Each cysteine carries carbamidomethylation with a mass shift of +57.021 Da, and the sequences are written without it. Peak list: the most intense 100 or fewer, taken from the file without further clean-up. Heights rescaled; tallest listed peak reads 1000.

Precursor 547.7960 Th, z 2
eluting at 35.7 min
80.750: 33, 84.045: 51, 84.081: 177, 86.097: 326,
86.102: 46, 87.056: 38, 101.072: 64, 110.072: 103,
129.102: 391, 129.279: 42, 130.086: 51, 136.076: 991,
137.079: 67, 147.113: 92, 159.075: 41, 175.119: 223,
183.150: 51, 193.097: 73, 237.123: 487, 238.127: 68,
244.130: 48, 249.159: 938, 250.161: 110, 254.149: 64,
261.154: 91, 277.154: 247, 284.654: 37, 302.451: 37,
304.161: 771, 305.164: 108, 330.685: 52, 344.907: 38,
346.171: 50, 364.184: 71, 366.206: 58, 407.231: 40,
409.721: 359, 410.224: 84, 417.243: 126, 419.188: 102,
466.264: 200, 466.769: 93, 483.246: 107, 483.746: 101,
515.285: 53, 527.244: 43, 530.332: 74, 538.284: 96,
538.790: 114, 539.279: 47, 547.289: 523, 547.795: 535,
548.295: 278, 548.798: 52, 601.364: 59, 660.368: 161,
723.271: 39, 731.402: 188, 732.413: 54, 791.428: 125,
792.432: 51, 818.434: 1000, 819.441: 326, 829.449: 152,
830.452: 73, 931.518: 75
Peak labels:
818.434,y(7)
136.076,immonium Y
249.159,a(2)
304.161,y(2)
547.795,precursor²⁺
409.721,y(7)²⁺
86.097,immonium L/I
819.441,y(7) isotope
548.295,precursor²⁺ isotope
277.154,b(2)
175.119,y(1)
466.264,y(8)²⁺
731.402,y(6)
84.081,immonium K-NH3
660.368,y(5)
791.428,b(7)
538.790,precursor-H2O²⁺
250.161,a(2) isotope
305.164,y(2) isotope
419.188,y(3)
466.769,y(8)²⁺ isotope
410.224,y(7)²⁺ isotope
931.518,y(8)
364.184,b(3)
137.079,immonium Y isotope
366.206,y(6)²⁺
330.685,y(5)²⁺
548.798,precursor²⁺ 2nd isotope
792.432,b(7) isotope
84.045,immonium E-H2O
244.130,KD internal
539.279,precursor-NH3²⁺
159.075,SA internal
Candidates, best first: {"YLSALKDER": "very strong, 99%"}
Elemental formula: C48H79N13O16
Precursor mass error: +0.6 ppm
Backbone bonds with an ion: 7 of 8
Species: Bacillus atrophaeus
Order not fixed by the main ion series: L5-K6
Probable co-eluting peptide: TYNNAIGVNK, 2+, precursor 547.29. Ions: y(1) 147.113, y(2) 261.154, y(4) 417.243, y(5) 530.332, y(6) 601.364, y(8) 829.449

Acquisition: Species sampled: Bacillus atrophaeus ATCC 9372. Experimental condition: strain: ATCC 9372; material: spores; extract: SDS-PAGE single band, trypsin digest. Digestion was done with trypsin. These spectra were measured on Q Exactive HF.